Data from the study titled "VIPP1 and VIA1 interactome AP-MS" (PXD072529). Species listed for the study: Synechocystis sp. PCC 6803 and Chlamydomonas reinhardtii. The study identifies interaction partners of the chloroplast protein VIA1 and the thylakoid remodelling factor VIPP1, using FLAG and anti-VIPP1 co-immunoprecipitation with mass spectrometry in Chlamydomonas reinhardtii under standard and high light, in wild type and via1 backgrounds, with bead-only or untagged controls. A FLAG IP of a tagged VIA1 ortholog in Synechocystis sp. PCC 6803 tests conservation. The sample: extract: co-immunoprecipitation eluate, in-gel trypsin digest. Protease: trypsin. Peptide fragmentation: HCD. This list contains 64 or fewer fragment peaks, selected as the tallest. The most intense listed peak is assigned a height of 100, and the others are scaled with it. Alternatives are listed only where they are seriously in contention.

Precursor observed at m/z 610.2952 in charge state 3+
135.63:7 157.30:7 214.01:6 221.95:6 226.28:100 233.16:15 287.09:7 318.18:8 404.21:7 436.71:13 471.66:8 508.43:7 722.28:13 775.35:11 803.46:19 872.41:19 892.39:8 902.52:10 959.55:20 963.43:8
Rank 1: AC[+57.0215]DEILALAPGDEDALR
Match probability: 60%
Runners-up: something unlisted (prob. 40%)
Observed mass: 1827.864 Da
Peak assignments:
| m/z | ion |
|---|---|
| 436.71 | y8 2+ |
| 775.35 | y7 |
| 872.41 | y8 |